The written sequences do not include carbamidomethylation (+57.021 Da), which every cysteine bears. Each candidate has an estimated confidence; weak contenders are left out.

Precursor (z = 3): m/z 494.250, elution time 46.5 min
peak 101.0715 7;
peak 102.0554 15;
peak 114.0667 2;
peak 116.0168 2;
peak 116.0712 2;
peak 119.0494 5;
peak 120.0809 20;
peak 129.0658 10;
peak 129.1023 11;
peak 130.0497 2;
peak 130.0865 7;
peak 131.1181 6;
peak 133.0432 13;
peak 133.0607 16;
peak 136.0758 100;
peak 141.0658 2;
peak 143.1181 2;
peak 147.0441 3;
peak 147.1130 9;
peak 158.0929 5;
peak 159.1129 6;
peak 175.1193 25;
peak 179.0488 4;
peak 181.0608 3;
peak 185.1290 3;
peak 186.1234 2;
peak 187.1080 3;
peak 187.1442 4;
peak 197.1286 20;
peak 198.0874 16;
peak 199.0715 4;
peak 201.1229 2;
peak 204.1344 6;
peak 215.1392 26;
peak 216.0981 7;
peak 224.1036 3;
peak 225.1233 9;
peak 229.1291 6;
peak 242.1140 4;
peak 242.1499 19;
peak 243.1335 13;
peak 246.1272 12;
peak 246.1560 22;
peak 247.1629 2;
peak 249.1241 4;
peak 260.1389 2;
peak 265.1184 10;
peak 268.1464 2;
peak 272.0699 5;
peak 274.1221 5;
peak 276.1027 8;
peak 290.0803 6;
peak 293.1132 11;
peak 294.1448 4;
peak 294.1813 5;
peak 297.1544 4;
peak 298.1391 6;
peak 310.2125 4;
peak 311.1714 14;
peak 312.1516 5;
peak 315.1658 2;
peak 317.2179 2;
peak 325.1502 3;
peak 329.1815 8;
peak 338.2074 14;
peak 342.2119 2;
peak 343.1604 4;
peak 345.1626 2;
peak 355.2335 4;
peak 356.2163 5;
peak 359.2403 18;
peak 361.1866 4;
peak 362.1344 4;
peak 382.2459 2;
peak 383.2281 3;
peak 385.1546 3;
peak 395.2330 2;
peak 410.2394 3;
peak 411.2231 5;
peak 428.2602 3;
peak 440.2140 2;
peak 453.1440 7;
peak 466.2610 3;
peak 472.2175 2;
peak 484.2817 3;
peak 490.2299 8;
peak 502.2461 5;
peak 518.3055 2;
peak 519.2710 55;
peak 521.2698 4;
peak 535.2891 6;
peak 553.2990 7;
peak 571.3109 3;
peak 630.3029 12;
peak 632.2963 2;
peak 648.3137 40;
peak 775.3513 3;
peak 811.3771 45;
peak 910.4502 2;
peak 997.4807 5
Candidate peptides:
- EILQSVYECIAR, probability 0.90
Modified residues: only the fixed ones | Calculated mass: 1479.7392 Da | Share of listed intensity explained: 70% | Backbone bonds with an ion: 10 of 11 | Order taken from the database: E1-I2
Fragment ions: 101.0715 Imm-Q | 102.0554 a1 | 133.0432 Imm-C(cam) | 136.0758 Imm-Y | 158.0929 y1-17 | 159.1129 int SV-28 | 175.1193 y1 | 185.1290 int IA | 187.1080 int SV | 198.0874 int QS-18 | 215.1392 a2 | 216.0981 int QS | 225.1233 b2-18 | 229.1291 y2-17 | 242.1499 int LQ | 243.1335 b2 | 246.1272 int CI-28 | 246.1560 y2 | 260.1389 y4^2 | 265.1184 int YE-28 | 272.0699 int EC-18 | 274.1221 int CI | 290.0803 int EC | 293.1132 int YE | 297.1544 int QSV-18 | 311.1714 int LQS-18 | 315.1658 int QSV | 329.1815 int LQS | 338.2074 b3-18 | 342.2119 y3-17 | 355.2335 int ILQ | 356.2163 b3 | 359.2403 y3 | 453.1440 int YEC | 466.2610 b4-18 | 484.2817 b4 | 502.2461 y4-17 | 519.2710 y4 | 553.2990 b5-18 | 571.3109 b5 | 630.3029 y5-18 | 648.3137 y5 | 811.3771 y6 | 910.4502 y7 | 997.4807 y8

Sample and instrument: The sample originates from Homo sapiens. Experimental condition: material: ejaculated spermatozoa. Proteolysis: trypsin. The method of fragmentation was HCD.